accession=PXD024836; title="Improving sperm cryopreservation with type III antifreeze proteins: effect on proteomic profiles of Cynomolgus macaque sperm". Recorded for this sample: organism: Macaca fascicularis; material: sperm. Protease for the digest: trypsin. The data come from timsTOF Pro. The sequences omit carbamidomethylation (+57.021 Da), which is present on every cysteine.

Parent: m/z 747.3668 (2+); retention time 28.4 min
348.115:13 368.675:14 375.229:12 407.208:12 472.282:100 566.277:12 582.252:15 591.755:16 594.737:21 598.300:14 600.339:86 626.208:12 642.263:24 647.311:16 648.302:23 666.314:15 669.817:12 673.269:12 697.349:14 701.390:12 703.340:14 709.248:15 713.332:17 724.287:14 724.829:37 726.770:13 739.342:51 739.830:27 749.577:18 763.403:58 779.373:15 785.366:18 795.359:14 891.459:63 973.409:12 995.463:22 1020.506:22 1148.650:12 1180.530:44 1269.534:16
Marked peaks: y3 375.23; y4 472.28; y5 600.34; y6 763.40; y7 891.46; y8 1020.51; y9 1180.53; y10^2 647.31; y9-NH3^2 582.25; b6-H2O 713.33
Best candidate: TVLCEQYQPSLR
Assignment confidence: secure, 99%
Modified residues: only the fixed ones
Error: -10.3 ppm
Intensity explained: 45%
Cleavages seen: 8 of 11
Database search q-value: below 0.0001
Observed mass: 1492.719 Da
Specificity: one end was not made by the enzyme